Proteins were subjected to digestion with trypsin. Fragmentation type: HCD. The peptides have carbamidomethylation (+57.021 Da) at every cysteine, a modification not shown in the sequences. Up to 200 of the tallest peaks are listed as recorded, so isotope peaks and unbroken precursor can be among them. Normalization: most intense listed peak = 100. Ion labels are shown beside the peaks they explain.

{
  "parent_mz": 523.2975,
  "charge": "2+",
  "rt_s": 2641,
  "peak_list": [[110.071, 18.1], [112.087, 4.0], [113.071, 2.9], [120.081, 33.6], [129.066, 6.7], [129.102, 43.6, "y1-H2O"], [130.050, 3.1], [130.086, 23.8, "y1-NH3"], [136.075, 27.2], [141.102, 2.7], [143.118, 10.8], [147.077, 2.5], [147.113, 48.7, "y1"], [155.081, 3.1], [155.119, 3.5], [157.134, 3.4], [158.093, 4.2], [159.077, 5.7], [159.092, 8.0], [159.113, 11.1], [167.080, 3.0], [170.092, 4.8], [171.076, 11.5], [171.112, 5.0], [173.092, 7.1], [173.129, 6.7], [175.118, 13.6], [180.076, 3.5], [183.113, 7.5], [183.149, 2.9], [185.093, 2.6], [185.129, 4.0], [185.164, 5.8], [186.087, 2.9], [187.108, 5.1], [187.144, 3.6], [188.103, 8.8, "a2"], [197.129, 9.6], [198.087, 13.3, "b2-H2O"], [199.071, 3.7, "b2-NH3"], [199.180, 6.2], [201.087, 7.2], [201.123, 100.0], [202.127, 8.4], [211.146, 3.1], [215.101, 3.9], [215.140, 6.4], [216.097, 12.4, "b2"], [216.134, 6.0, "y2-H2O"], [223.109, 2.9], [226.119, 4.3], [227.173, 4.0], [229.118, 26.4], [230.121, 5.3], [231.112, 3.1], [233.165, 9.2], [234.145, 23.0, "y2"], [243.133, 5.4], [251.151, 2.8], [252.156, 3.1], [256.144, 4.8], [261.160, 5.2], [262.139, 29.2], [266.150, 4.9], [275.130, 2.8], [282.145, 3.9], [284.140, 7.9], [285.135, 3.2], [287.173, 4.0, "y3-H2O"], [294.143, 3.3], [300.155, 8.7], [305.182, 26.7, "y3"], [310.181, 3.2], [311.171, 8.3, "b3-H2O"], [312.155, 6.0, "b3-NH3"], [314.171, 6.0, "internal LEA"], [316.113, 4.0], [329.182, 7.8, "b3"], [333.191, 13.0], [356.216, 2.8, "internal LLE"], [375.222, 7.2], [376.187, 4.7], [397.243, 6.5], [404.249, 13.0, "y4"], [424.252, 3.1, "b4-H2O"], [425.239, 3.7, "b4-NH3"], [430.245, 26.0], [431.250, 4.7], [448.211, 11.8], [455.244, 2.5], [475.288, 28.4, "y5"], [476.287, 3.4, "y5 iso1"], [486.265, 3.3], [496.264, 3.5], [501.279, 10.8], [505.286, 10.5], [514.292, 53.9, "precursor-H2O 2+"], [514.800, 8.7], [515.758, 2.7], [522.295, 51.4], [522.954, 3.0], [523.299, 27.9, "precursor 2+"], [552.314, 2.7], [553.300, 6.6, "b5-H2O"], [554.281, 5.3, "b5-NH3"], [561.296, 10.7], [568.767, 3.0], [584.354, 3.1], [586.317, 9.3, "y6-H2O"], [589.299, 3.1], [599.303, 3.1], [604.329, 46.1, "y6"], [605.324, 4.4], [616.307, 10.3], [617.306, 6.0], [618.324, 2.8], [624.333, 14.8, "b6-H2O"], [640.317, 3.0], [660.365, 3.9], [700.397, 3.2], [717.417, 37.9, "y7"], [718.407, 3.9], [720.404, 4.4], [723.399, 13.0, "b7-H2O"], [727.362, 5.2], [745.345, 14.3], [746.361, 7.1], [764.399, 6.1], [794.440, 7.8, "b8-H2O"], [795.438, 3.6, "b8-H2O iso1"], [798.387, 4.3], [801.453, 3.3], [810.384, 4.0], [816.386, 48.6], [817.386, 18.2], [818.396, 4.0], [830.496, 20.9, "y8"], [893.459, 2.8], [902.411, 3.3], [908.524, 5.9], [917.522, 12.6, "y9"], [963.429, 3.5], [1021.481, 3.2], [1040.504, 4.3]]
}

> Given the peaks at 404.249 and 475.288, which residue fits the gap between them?
Difference 71.039, in line with alanine (A) (residue mass 71.037).

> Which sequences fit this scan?
QSLLEAVASK 99%
Probably mixed in: DLAEDAPWK, charge 2, m/z 522.75; its peaks: 229.118 [b2]; 300.155 [b3]; 333.191 [y2]; 430.245 [y3]; 501.279 [y4]; 616.307 [y5]; 816.386 [y7]